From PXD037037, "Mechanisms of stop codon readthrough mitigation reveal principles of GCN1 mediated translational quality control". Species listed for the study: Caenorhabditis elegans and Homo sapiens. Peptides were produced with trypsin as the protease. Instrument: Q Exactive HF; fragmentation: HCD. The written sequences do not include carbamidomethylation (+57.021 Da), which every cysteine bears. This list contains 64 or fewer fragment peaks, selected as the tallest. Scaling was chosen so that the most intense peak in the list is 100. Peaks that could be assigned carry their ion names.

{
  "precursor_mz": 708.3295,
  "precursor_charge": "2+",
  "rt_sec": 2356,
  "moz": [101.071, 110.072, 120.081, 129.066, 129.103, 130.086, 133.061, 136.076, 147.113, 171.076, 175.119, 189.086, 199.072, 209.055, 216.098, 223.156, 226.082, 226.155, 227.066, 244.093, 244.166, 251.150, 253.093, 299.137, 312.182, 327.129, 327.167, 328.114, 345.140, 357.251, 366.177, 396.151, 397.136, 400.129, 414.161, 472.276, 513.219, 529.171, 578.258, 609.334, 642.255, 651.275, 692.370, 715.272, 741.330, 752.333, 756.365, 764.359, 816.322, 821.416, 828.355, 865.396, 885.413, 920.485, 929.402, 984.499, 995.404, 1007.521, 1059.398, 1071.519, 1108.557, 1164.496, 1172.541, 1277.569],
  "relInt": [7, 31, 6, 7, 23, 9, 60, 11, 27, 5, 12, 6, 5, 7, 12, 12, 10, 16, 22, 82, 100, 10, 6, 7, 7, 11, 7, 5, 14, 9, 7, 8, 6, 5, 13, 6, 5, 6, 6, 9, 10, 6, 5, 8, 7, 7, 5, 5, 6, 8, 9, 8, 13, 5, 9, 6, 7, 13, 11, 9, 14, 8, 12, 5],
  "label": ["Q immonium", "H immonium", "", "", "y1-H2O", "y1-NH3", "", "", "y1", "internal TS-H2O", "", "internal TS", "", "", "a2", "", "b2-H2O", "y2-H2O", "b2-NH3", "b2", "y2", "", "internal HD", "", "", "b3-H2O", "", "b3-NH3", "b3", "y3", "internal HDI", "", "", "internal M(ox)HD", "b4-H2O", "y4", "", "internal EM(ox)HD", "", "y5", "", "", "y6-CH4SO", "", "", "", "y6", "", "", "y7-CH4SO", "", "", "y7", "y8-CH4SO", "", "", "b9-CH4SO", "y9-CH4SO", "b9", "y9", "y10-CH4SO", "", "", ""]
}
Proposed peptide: DQTSVEM(ox)HDIPK
Reliability: secure
Modifications: oxidation on M7
Elemental formula: C58H94N16O23S
Calculated mass: 1414.6398 Da
Error: +3.2 ppm
From protein: Amiloride-sensitive sodium channel (del-6, Q8MPW0)
Location: 7-18
Organism: Caenorhabditis elegans